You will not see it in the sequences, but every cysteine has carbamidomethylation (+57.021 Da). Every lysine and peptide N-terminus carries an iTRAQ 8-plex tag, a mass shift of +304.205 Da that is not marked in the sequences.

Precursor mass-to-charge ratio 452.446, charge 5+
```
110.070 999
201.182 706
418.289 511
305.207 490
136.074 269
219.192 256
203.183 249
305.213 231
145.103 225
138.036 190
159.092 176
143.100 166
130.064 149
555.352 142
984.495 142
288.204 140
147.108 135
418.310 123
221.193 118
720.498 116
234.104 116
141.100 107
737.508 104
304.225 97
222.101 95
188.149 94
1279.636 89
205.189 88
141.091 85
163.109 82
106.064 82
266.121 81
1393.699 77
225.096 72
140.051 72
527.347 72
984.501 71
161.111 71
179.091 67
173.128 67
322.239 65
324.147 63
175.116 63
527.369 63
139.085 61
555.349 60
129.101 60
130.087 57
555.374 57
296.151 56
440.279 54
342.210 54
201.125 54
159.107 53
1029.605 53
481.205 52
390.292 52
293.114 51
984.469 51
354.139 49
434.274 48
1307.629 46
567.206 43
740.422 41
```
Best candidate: LHQGEDWHSIGGSVK (probable)
PTMs: only the fixed ones
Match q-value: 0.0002
Neutral mass: 2257.194 Da
Stretches of unproven order: E5-D6, W7-H8, S9-K15
Fragment assignments: 110.070 is imm. H | 418.289 is b1 | 159.092 is imm. W | 555.352 is b2 | 1279.636 is a8 | 984.501 is b6 | 527.369 is a2 | 342.210 is b3^2+ | 390.292 is a1 | 1307.629 is b8 | 740.422 is b4

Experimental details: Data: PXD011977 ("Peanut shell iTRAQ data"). This one is from Arachis hypogaea. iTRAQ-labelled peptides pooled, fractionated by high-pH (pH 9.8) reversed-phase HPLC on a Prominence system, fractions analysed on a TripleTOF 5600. Experimental condition: run type: fraction series; material: shell; extract: high-pH reversed-phase peptide fraction; itraq channels: mixed treatment conditions. enzyme=trypsin. Tandem mass spectra were obtained on TripleTOF 5600.